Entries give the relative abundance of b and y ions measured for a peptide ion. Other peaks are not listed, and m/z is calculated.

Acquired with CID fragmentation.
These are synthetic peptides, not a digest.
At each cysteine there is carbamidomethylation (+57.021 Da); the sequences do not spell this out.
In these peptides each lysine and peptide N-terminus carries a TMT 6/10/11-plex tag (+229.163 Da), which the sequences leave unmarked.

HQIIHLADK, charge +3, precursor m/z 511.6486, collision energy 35
```text
1. (248.147, 6) (b2++)
2. (304.690, 10) (b3++)
3. (361.232, 10) (b4++)
4. (367.229, 4) (b1)
5. (376.276, 27) (y1)
6. (406.745, 27) (y5++)
7. (429.761, 100) (b5++)
8. (463.287, 9) (y6++)
9. (486.303, 61) (b6++)
10. (491.303, 40) (y2)
11. (495.288, 17) (b2)
12. (519.829, 3) (y7++)
13. (521.822, 7) (b7++)
14. (562.340, 95) (y3)
15. (579.335, 12) (b8++)
16. (583.858, 2) (y8++)
17. (608.372, 25) (b3)
18. (675.424, 53) (y4)
19. (721.456, 60) (b4)
20. (812.483, 12) (y5)
21. (858.515, 3) (b5)
```

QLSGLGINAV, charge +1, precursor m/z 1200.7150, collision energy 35
```text
1. (358.229, 22) (b1)
2. (471.313, 47) (b2)
3. (558.345, 50) (b3)
4. (586.356, 3) (y6)
5. (615.366, 58) (b4)
6. (728.450, 83) (b5)
7. (730.409, 11) (y8)
8. (785.472, 100) (b6)
9. (843.493, 6) (y9)
10. (898.556, 97) (b7)
11. (1012.599, 50) (b8)
12. (1083.636, 33) (b9)
```

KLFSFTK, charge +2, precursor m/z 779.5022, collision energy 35
```text
1. (376.276, 35) (y1)
2. (467.810, 2) (b4++)
3. (477.323, 40) (y2)
4. (541.344, 4) (b5++)
5. (587.428, 100) (b1)
6. (591.868, 9) (b6++)
7. (624.392, 28) (y3)
8. (700.512, 98) (b2)
9. (711.424, 52) (y4)
10. (847.581, 39) (b3)
11. (858.492, 64) (y5)
12. (934.613, 19) (b4)
13. (971.576, 88) (y6)
14. (1081.681, 25) (b5)
15. (1182.729, 32) (b6)
```

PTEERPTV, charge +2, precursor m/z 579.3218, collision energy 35
```text
1. (219.134, 2) (y2)
2. (316.187, 10) (y3)
3. (416.214, 1) (y7++)
4. (421.732, 50) (b5++)
5. (428.271, 6) (b2)
6. (470.258, 2) (b6++)
7. (472.288, 16) (y4)
8. (520.782, 17) (b7++)
9. (557.313, 100) (b3)
10. (601.330, 52) (y5)
11. (686.356, 22) (b4)
12. (730.373, 3) (y6)
13. (831.421, 4) (y7)
14. (842.457, 8) (b5)
```

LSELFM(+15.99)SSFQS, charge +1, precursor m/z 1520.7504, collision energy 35
```text
1. (430.286, 2) (b2)
2. (559.329, 24) (b3)
3. (672.413, 32) (b4)
4. (819.481, 56) (b5)
5. (849.345, 1) (y7)
6. (962.429, 2) (y8)
7. (966.517, 26) (b6)
8. (1053.549, 19) (b7)
9. (1091.471, 2) (y9)
10. (1140.581, 22) (b8)
11. (1178.503, 3) (y10)
12. (1287.649, 36) (b9)
13. (1415.708, 100) (b10)
```

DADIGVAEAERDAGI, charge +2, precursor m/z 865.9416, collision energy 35
```text
1. (345.197, 16) (b1)
2. (416.234, 63) (b2)
3. (531.261, 100) (b3)
4. (644.345, 18) (b4)
5. (660.331, 2) (y6)
6. (701.367, 22) (b5)
7. (731.368, 25) (y7)
8. (800.435, 35) (b6)
9. (871.472, 7) (b7)
10. (931.448, 22) (y9)
11. (1000.515, 24) (b8)
12. (1030.516, 7) (y10)
13. (1071.552, 7) (b9)
14. (1087.538, 36) (y11)
15. (1200.595, 87) (b10)
16. (1315.649, 73) (y13)
17. (1386.686, 18) (y14)
```

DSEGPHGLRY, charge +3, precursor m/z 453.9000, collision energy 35
```text
1. (182.081, 2) (y1)
2. (323.177, 42) (y5++)
3. (338.182, 3) (y2)
4. (345.197, 17) (b1)
5. (371.703, 10) (y6++)
6. (400.214, 100) (y7++)
7. (426.706, 20) (b6++)
8. (432.229, 10) (b2)
9. (508.288, 73) (y4)
10. (511.759, 2) (b8++)
11. (561.272, 58) (b3)
12. (589.809, 3) (b9++)
13. (618.293, 33) (b4)
14. (645.347, 17) (y5)
15. (715.346, 3) (b5)
```

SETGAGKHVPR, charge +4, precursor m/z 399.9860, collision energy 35
```text
1. (170.105, 2) (y4+++)
2. (175.119, 18) (y1)
3. (186.124, 2) (y3++)
4. (254.653, 32) (y4++)
5. (272.172, 50) (y2)
6. (289.190, 8) (y5+++)
7. (308.198, 21) (y6+++)
8. (317.202, 4) (b1)
9. (331.877, 31) (y7+++)
10. (350.884, 45) (y8+++)
11. (371.240, 41) (y3)
12. (384.566, 81) (y9+++)
13. (409.568, 76) (b8+++)
14. (427.581, 5) (y10+++)
15. (433.282, 30) (y5++)
16. (442.591, 29) (b9+++)
17. (446.245, 42) (b2)
18. (461.793, 100) (y6++)
19. (474.942, 18) (b10+++)
20. (497.311, 48) (y7++)
21. (508.299, 30) (y4)
22. (525.822, 68) (y8++)
23. (545.319, 75) (b7++)
24. (547.292, 13) (b3)
25. (576.346, 11) (y9++)
26. (604.314, 44) (b4)
27. (613.848, 14) (b8++)
28. (640.867, 3) (y10++)
29. (663.383, 2) (b9++)
30. (675.351, 9) (b5)
31. (732.373, 2) (b6)
```

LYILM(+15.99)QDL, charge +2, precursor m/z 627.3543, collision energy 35
```text
1. (247.129, 10) (y2)
2. (343.254, 21) (b1)
3. (375.187, 29) (y3)
4. (506.318, 35) (b2)
5. (522.223, 50) (y4)
6. (619.402, 75) (b3)
7. (635.307, 25) (y5)
8. (732.486, 100) (b4)
9. (748.391, 15) (y6)
10. (879.521, 87) (b5)
11. (911.454, 44) (y7)
12. (1007.580, 31) (b6)
13. (1122.607, 15) (b7)
```